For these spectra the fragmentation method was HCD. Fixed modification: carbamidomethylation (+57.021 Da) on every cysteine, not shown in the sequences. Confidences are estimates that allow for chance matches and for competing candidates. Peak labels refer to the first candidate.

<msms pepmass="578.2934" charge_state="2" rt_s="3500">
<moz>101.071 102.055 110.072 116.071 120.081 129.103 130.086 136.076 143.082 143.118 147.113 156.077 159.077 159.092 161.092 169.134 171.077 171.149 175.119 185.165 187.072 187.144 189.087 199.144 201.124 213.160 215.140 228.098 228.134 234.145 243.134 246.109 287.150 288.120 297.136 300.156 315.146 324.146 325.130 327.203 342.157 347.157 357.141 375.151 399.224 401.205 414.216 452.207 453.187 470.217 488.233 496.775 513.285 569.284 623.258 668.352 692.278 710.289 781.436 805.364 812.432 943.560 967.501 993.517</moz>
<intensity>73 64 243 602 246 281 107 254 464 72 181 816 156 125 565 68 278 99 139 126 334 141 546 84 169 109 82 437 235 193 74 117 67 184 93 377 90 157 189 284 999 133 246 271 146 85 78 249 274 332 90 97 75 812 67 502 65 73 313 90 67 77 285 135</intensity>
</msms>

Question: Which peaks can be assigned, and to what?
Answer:
y(1) +H 156.077
y(2) +W 342.157
y(3) +Q 470.217
y(4) +V 569.284
y(5) +V 668.352
y(6) +L 781.436
y(8) +GE 967.501
b(2) +ST 189.087
b(3) +G 246.109
b(4) +E 375.151
b(5) +L 488.233
y(2)-H2O 324.146
y(3)-H2O 452.207
y(3)-NH3 453.187
b(2)-H2O 171.077
b(3)-H2O 228.098
b(4)-H2O 357.141
a(2) 161.092
a(4) 347.157
internal TG 159.077
internal VV-CO 171.149
internal LV-CO 185.165
internal GE 187.072
internal VV 199.144
internal LV 213.160
internal EL-CO 215.140
internal VQ 228.134
internal EL 243.134
internal QW-CO 287.150
internal TGE 288.120
internal GEL 300.156
internal QW 315.146
internal VVQ 327.203
internal GELV 399.224
internal TGEL 401.205
internal VQW 414.216
internal VVQW 513.285
immonium Q 101.071
immonium E 102.055
immonium H 110.072
immonium W 159.092

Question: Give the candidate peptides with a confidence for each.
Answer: STGELVVQWH (high, 99%)

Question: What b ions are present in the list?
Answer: b2, b3, b4 and b5.